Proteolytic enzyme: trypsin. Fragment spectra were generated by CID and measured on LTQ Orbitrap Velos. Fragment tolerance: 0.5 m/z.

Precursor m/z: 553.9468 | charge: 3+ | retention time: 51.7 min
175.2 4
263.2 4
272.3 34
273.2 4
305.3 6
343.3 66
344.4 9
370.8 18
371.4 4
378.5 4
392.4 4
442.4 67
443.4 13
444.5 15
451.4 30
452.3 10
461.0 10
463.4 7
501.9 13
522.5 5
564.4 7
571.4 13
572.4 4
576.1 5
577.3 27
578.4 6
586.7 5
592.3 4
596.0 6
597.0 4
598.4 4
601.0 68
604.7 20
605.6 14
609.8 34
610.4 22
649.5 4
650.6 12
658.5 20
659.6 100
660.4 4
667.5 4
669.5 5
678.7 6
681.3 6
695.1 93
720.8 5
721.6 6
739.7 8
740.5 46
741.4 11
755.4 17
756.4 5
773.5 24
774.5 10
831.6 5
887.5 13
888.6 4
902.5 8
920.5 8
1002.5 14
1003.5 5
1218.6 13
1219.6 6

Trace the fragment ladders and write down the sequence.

Given a precursor m/z of 553.9468 and a charge of 3+, the neutral mass equals 1658.819 Da.

y series | from C-terminus | start H2O + H+ (19.018):
y1 175.2: +156.2 = R
y2 272.3: +97.1 = P
y3 343.3: +71.0 = A
y4 442.4: +99.1 = V
y5 571.4: +129.0 = E
y6 658.5: +87.1 = S
y7 773.5: +115.0 = D
y8 920.5: +147.0 = F
Whole peptide (MH+) minus the last y ion: 739.3 = residues left unassigned

b series, N-terminal residue first, counted from a proton (1.007):
b1 392.4: +391.4 = S with the terminal +304.21
b2 463.4: +71.0 = A
b3 577.3: +113.9 = N
b4 740.5: +163.2 = Y
b5 887.5: +147.0 = F
b6 1002.5: +115.0 = D
b8 1218.6: +216.1 = a gap that may be D + T, or E + S (this step gives no order)

With a calculated mass of 1658.821 Da, [+304.2054]-SANYFDSEVAPR is the matched peptide.

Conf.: 99%
Identified fragments:
175.2 y_1
272.3 y_2
343.3 y_3
370.8 b_4^2
392.4 b_1
442.4 y_4
443.4 y_4 iso1
444.5 b_5^2
461.0 y_8^2
463.4 b_2
501.9 b_6^2
571.4 y_5
572.4 y_5 iso1
577.3 b_3
578.4 b_3 iso1
601.0 b_8-H2O^2
609.8 b_8^2
650.6 b_9-H2O^2
658.5 y_6
659.6 b_9^2
695.1 b_10^2
740.5 b_4
741.4 b_4 iso1
755.4 y_7-H2O
773.5 y_7
774.5 y_7 iso1
887.5 b_5
888.6 b_5 iso1
902.5 y_8-H2O
920.5 y_8
1002.5 b_6
1003.5 b_6 iso1
1218.6 b_8
1219.6 b_8 iso1